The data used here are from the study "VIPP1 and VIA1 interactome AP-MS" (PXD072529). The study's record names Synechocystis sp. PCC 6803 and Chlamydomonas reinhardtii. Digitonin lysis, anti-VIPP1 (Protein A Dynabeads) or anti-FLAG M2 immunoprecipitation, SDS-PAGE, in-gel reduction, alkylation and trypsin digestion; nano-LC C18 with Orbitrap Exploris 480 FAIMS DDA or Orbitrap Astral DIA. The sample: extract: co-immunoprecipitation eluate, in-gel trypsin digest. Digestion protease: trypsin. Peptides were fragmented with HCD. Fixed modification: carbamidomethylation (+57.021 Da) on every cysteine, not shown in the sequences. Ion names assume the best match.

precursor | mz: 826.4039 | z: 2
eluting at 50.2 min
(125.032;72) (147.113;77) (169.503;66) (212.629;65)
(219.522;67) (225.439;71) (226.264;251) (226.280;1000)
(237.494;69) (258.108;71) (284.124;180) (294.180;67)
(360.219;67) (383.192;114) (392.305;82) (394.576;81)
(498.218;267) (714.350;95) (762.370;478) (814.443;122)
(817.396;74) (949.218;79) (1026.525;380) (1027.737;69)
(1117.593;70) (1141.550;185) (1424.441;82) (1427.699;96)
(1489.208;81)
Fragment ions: 147.113: y(1) | 294.180: y(2) | 814.443: y(6) | 1026.525: y(8) | 1141.550: y(9) | 762.370: y(13)++ | 817.396: p-H2O++ | 284.124: internal-PGE | 383.192: internal-PGEV | 498.218: internal-PGEVD
Sequence: GAPGEVDPDKQYTFK, fairly high, 90%
PTMs: none | Molecular formula: C74H110N18O25 | Calculated mass: 1650.7890 Da | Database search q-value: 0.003 | From protein: 1,4-alpha-glucan branching enzyme (CHLRE_10g444700v5, A0A2K3DAR1) | Species: Chlamydomonas reinhardtii